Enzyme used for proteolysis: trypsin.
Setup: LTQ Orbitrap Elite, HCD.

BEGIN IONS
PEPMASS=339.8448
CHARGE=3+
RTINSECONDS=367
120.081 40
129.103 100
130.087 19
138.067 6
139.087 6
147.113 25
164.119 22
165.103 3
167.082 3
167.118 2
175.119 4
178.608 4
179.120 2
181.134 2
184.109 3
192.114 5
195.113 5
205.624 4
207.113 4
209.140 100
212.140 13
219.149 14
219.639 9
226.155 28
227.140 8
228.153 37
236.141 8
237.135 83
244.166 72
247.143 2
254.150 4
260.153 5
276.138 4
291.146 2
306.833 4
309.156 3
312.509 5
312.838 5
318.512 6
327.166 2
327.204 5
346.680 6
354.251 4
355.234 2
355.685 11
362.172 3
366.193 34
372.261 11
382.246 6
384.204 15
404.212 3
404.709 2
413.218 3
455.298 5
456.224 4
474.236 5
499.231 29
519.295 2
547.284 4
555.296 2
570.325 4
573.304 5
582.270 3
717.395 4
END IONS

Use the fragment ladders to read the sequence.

Precursor m/z 339.8448 at 3+ works out to 1016.513 Da neutral mass.

Reading from the C-terminal end, the y series starts at water plus a proton (19.018):
y1 147.113: +128.095 = K
y2 244.166: +97.053 = P
y3 372.261: +128.095 = K
y4 519.295: +147.034 = M(+15.99)
Subtract the last y ion from the whole peptide (MH+): 498.22 = unidentified residues

The b-ion series, read from the N-terminus, with a start of 1.007 (one proton):
b2 237.135: +236.128 = a gap that could be H + V
b3 384.204: +147.069 = F
b4 499.231: +115.027 = D

Sequence with mass gaps: <236.128>FDM(ox)KPK.

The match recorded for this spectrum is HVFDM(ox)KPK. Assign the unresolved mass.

236.128 Da is HV, whose residues add up to 236.127.
The peptide's calculated mass is 1016.511 Da.

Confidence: very high
Labelled peaks: 147.113 = y1 +K, 244.166 = y2 +P, 372.261 = y3 +K, 519.295 = y4 +M(ox), 260.153 = y4++, 237.135 = b2 +HV, 384.204 = b3 +F, 499.231 = b4 +D, 129.103 = y1-H2O, 130.087 = y1-NH3, 226.155 = y2-H2O, 227.140 = y2-NH3, 354.251 = y3-H2O, 355.234 = y3-NH3, 455.298 = y4-CH4SO, 228.153 = y4-CH4SO++, 570.325 = y5-CH4SO, 717.395 = y6-CH4SO, 366.193 = b3-H2O, 582.270 = b5-CH4SO, 209.140 = a2, 318.512 = precursor-CH4SO+++, 219.149 = int(VF-CO), 247.143 = int(VF), 276.138 = int(M(ox)K), 362.172 = int(VFD), 120.081 = Imm-F